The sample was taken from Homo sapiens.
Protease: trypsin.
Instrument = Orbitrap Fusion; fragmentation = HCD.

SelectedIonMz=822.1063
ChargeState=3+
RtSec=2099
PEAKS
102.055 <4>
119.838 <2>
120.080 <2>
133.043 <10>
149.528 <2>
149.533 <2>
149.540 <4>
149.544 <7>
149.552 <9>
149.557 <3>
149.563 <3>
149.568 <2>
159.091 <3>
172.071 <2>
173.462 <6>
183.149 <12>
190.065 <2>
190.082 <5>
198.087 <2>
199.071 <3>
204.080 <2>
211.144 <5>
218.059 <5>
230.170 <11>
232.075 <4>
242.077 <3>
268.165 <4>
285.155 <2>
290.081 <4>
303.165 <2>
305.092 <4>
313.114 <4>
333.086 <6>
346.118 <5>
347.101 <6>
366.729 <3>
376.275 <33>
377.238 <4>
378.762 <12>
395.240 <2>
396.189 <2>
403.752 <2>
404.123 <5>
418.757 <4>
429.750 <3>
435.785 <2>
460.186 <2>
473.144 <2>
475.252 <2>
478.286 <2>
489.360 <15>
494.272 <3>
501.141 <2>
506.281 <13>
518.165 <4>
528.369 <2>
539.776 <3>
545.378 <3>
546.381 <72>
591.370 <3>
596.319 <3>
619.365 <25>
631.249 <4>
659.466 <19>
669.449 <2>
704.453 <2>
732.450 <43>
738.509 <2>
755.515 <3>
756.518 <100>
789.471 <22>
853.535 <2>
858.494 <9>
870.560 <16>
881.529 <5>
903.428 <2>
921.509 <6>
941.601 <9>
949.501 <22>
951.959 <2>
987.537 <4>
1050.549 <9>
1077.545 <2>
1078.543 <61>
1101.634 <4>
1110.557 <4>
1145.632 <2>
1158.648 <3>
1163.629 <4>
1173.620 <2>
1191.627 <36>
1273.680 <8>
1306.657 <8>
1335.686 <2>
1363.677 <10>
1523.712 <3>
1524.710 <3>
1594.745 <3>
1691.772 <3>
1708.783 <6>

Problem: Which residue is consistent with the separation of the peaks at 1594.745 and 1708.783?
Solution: Between the peaks lies a gap of 114.038, matching asparagine (N), for which the residue mass is 114.043.

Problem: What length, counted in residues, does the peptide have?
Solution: A total of 18 residues.

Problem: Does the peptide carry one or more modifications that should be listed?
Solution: The answer is yes: a TMT 6/10/11-plex tag on the N-terminus, carbamidomethylation on C6, deamidation on N9, carbamidomethylation on C11 and a TMT 6/10/11-plex tag on K18.

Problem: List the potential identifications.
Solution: (+229.16)-FELLGC(+57.02)ELN(+0.98)GC(+57.02)ANPLGLK(+229.16), probability 99%

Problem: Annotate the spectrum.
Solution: y1 at 376.28 | y2 at 489.36 | y3 at 546.38 | y4 at 659.47 | y5 at 756.52 | y5^2 at 378.76 | y6 at 870.56 | y6^2 at 435.79 | y7 at 941.60 | y8 at 1101.63 | y9 at 1158.65 | y10 at 1273.68 | b1 at 377.24 | b2 at 506.28 | b3 at 619.37 | b4 at 732.45 | b5 at 789.47 | b6 at 949.50 | b7 at 1078.54 | b8 at 1191.63 | b9 at 1306.66 | b10 at 1363.68 | b11 at 1523.71 | b12 at 1594.75 | b13 at 1708.78 | y3-18 at 528.37 | y6-17 at 853.54 | b8-18 at 1173.62 | b13-17 at 1691.77 | a2 at 478.29 | a3 at 591.37 | a4 at 704.45 | a6 at 921.51 | a7 at 1050.55 | a8 at 1163.63 | a10 at 1335.69 | internal PL-28 at 183.15 | internal GC(+57.02)-28 at 190.07 | internal C(+57.02)A-28 at 204.08 | internal PL at 211.14 | internal GC(+57.02) at 218.06 | internal C(+57.02)A at 232.08 | internal PLG at 268.17 | internal C(+57.02)E at 290.08 | internal N(+0.98)GC(+57.02) at 333.09 | internal C(+57.02)AN at 346.12 | internal GC(+57.02)E at 347.10 | internal N(+0.98)GC(+57.02)A at 404.12 | internal LGC(+57.02)E at 460.19 | Imm-E at 102.06 | Imm-F at 120.08 | Imm-C(cam) at 133.04 | tag ion at 230.17 | b11+i at 1524.71